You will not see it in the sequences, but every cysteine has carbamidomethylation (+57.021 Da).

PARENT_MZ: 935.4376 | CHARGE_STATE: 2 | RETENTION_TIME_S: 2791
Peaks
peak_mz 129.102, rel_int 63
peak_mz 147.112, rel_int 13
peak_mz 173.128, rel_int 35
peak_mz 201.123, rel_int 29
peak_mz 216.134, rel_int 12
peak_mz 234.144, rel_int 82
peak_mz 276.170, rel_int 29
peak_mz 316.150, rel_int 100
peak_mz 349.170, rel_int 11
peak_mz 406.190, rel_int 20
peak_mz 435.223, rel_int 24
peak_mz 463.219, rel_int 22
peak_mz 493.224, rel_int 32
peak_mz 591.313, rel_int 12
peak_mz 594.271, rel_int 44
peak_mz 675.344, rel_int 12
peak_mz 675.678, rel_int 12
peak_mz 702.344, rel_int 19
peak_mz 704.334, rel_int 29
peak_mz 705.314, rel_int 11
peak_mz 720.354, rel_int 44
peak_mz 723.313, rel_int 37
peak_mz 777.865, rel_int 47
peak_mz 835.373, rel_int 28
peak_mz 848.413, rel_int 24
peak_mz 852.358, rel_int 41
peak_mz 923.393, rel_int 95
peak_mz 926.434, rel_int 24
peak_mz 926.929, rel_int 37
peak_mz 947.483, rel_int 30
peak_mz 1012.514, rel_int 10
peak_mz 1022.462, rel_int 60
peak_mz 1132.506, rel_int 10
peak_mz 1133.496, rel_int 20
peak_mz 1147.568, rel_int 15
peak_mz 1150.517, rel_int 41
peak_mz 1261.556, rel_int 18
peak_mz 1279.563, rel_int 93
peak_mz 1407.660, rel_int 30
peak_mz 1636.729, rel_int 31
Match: SLDFKEQVAEETSGDSK
Assignment confidence: 99%
Molecular formula: C78H124N20O33
Explained intensity: 97%
Bonds covered: 15 of 16
From protein: Replication factor C subunit 1 (RFC1, P35251)
Observed mass: 1868.861 Da
Order taken from the database: S1-L2
Identified fragments: 129.102 is y1-H2O | 147.112 is y1 | 173.128 is a2 | 201.123 is b2 | 216.134 is y2-H2O | 234.144 is y2 | 276.170 is internal FK | 316.150 is b3 | 349.170 is y3 | 406.190 is y4 | 435.223 is a4 | 463.219 is b4 | 493.224 is y5 | 591.313 is b5 | 594.271 is y6 | 702.344 is b6-H2O | 704.334 is y13++ | 720.354 is b6 | 723.313 is y7 | 777.865 is y14++ | 835.373 is y15++ | 848.413 is b7 | 852.358 is y8 | 923.393 is y9 | 926.434 is precursor-H2O++ | 926.929 is precursor-NH3++ | 947.483 is b8 | 1022.462 is y10 | 1132.506 is y11-H2O | 1133.496 is y11-NH3 | 1147.568 is b10 | 1150.517 is y11 | 1261.556 is y12-H2O | 1279.563 is y12 | 1407.660 is y13 | 1636.729 is b15

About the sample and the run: Biological source: Homo sapiens. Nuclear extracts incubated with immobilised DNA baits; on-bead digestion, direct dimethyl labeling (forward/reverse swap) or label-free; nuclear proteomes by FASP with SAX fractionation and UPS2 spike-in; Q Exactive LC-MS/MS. Sample conditions: method: label-free. The enzyme used for digestion was trypsin. Ion dissociation was performed by HCD.